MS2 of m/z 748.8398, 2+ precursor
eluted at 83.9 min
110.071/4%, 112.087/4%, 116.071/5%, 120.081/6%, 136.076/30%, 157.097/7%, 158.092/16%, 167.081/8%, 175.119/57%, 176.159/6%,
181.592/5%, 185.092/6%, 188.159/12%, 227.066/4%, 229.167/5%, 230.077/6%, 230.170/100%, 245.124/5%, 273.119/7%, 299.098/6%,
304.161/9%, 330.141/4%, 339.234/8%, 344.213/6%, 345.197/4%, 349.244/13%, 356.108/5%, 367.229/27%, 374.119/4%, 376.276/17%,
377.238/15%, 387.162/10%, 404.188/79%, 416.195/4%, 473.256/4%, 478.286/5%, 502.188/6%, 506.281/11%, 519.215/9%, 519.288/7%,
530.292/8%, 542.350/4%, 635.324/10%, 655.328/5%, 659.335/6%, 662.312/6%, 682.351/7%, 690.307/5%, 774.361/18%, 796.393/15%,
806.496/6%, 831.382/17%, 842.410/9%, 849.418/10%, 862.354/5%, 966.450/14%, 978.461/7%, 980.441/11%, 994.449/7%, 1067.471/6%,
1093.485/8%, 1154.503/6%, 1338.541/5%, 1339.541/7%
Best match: (+229.16)-FEEDVEDGGDR (99%)
Modified residues: a TMT 6/10/11-plex tag on the N-terminus | Molecular formula: C59[13C]4H94N15[15N]O26 | Precursor error: +1.4 ppm | Stretches of unproven order: D4-V5, G8-D10
Assignments: 112.087 -> imm. R-NH3; 120.081 -> imm. F; 158.092 -> y1-NH3+; 175.119 -> y1+; 230.077 -> int(DGG); 230.170 -> whole tag; 273.119 -> y2-NH3+; 330.141 -> y3-NH3+; 349.244 -> a1+; 356.108 -> int(EED-H2O); 374.119 -> int(EED); 377.238 -> b1+; 387.162 -> y4-NH3+; 404.188 -> y4+; 478.286 -> a2+; 502.188 -> y5-NH3+; 506.281 -> b2+; 519.215 -> y5+; 635.324 -> b3+; 849.418 -> b5+; 862.354 -> y8+; 978.461 -> b6+; 1093.485 -> b7+

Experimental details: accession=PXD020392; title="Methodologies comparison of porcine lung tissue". This sample is of Sus scrofa domesticus origin. Recorded for this sample: material: lung tissue; tmt mix: control and hydrogen sulfide inhalation lung samples; fraction: fraction 4. Protease used: trypsin. Fragment spectra were generated by HCD and measured on Orbitrap Fusion Lumos.